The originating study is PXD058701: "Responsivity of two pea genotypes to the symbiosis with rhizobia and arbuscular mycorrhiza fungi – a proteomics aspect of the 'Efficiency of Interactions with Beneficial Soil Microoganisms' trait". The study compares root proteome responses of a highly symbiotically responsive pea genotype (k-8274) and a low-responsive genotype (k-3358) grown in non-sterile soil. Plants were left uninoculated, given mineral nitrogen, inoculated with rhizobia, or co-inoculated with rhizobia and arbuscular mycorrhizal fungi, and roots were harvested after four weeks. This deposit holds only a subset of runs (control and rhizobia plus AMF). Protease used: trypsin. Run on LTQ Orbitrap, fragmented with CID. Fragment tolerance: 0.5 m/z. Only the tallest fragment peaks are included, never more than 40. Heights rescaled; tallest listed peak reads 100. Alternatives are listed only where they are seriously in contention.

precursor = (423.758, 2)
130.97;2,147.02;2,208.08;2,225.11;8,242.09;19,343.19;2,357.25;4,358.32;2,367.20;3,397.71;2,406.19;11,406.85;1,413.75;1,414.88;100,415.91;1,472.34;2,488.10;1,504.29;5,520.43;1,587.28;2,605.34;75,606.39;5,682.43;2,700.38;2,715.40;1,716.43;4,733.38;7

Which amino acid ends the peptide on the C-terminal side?
Lysine, K.

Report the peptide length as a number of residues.
Peptide length = 7 residues.

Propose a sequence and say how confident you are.
IQTFPIK [very strong]

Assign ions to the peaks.
b_2-NH3 at 225.11, b_2 at 242.09, b_3 at 343.19, y_3 at 357.25, y_6++ at 367.20, p-H2O++ at 414.88, y_4 at 504.29, y_5 at 605.34, y_5 13C at 606.39, b_6 at 700.38, y_6-NH3 at 716.43, y_6 at 733.38

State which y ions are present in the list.
y3, y4, y5 and y6.

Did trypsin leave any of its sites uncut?
It has none.

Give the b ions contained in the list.
b2, b3 and b6.

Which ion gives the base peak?
The signal at m/z 414.88 is annotated p-H2O++: the whole peptide after loss of water.